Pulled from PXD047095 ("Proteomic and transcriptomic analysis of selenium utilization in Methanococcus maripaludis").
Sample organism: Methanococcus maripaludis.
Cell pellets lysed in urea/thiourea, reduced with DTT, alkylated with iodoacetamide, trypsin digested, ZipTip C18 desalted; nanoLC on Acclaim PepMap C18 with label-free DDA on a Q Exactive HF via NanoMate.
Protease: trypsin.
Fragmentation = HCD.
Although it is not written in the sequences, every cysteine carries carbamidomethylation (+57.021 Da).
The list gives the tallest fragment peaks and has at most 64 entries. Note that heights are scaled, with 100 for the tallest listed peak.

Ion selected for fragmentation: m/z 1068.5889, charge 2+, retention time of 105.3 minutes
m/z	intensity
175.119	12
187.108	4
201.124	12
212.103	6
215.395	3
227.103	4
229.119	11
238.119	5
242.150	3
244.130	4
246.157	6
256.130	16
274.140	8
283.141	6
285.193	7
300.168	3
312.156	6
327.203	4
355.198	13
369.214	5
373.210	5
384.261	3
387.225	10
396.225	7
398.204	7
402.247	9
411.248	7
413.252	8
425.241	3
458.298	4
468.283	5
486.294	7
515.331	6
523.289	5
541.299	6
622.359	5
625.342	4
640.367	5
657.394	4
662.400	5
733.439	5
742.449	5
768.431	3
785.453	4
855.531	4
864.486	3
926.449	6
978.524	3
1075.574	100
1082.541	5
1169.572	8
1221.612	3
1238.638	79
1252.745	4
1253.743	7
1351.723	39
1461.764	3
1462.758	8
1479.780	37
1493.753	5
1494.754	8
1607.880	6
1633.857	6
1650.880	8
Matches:
1) VSSVLK(carb)QIYPNMAFLGVAR - 90%
Modifications: carbamylation on K6 | Theoretical neutral mass: 2135.1561 Da | Precursor error: +3.3 ppm | Share of listed intensity explained: 73% | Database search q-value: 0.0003 | Measured neutral mass: 2135.163 Da | Stretches of unproven order: V1-S2, G16-V17
Ion assignments:
  175.119 y1+
  187.108 b2+
  212.103 internal PN
  242.150 internal QI
  246.157 y2+
  256.130 b3-H2O+
  274.140 b3+
  285.193 internal LK(carb)
  300.168 internal K(carb)Q
  355.198 b4-H2O+
  373.210 b4+
  384.261 internal VLK(carb)
  387.225 internal SSVL
  402.247 y4+
  413.252 internal LK(carb)Q
  458.298 a5+
  468.283 b5-H2O+
  486.294 b5+
  515.331 y5+
  640.367 b6-NH3+
  657.394 b6+
  662.400 y6+
  733.439 y7+
  768.431 b7-NH3+
  785.453 b7+
  864.486 y8+
  978.524 y9+
  1075.574 y10+
  1221.612 y11-NH3+
  1238.638 y11+
  1351.723 y12+
  1462.758 y13-NH3+
  1479.780 y13+
  1633.857 y14-NH3+
  1650.880 y14+